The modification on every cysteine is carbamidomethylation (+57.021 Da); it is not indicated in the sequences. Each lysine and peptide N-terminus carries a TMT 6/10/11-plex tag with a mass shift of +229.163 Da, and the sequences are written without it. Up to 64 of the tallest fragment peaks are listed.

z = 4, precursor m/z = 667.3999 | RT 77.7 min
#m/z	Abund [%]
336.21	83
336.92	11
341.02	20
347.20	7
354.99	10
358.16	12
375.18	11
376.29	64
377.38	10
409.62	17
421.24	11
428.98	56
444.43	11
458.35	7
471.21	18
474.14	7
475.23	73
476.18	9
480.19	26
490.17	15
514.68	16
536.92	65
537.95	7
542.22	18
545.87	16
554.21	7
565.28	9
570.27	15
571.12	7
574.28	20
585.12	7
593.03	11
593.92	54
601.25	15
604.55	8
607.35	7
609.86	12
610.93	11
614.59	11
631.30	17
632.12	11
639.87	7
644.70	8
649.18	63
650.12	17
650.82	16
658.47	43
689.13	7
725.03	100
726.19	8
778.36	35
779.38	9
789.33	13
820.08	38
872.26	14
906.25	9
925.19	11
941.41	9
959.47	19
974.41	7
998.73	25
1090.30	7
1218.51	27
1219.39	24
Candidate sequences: {"NILSSQSMQPPIIPLFPVVK": "99%"}
Chemical formula: C119[13C]8H210N26[15N]2O31S | Calculated monoisotopic mass: 2665.5647 Da | Mass error: +2.2 ppm | Explained intensity: 50% | Backbone bonds with an ion: 10 of 19 | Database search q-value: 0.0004 | Protein: Rap guanine nucleotide exchange factor 6 (RAPGEF6, Q8TEU7) | Position in protein: 998-1017 | Neutral mass: 2665.570 Da
Peak labels:
y(4) 2+	336.21
y(1)-H2O	358.16
y(1)	376.29
y(1) iso1	377.38
y(2)-NH3	458.35
y(2)	475.23
y(2) iso1	476.18
a(3)	542.22
b(3)	570.27
b(3) iso1	571.12
y(3)	574.28
b(10)-H2O 2+	649.18
b(10) 2+	658.47
y(11) 2+	725.03
b(13) 2+	820.08
b(15) 2+	925.19
b(7)-H2O	941.41
b(7)	959.47
b(16) 2+	998.73
b(9)	1218.51
b(9) iso1	1219.39

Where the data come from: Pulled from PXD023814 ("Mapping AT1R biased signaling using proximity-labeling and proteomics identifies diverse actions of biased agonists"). Source species: Homo sapiens. Sample details: material: cells (streptavidin-enriched proximity-labeled proteins); genotype: doxycycline-inducible AT1R-APEX overexpression; extract: biotin-streptavidin enrichment; method: TMT multiplexed labeling, Orbitrap. The protease used was trypsin. Fragmentation: CID. Fragment masses are of low resolution, good to about 0.5 m/z.